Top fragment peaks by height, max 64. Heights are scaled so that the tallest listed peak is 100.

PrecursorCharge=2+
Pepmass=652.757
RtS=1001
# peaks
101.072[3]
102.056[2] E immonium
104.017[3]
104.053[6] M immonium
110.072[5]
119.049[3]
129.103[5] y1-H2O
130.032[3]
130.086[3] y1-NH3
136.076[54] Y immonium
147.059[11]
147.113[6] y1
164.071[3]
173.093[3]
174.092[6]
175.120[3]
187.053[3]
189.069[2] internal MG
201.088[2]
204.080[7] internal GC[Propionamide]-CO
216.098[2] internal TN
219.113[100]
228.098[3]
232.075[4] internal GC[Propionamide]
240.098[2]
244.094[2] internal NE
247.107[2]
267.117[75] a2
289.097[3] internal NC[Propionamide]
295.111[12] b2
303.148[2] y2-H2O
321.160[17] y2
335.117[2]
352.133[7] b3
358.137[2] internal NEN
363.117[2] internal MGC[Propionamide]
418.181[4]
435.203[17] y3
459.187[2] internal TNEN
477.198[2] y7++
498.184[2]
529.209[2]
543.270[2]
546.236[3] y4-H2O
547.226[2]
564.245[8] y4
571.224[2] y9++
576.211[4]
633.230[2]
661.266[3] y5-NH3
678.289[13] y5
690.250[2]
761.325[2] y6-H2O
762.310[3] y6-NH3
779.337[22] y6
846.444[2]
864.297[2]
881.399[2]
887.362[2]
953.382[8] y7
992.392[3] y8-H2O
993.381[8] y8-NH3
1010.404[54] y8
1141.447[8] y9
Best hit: YMGC[Propionamide]TNENC[Propionamide]K
Probability correct: 0.99
Formula: C51H81N15O19S3 | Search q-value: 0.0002 | Measured neutral mass: 1303.499 Da | Stretches of unproven order: none

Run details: For digestion, trypsin was used. The mass spectrometer was Q Exactive.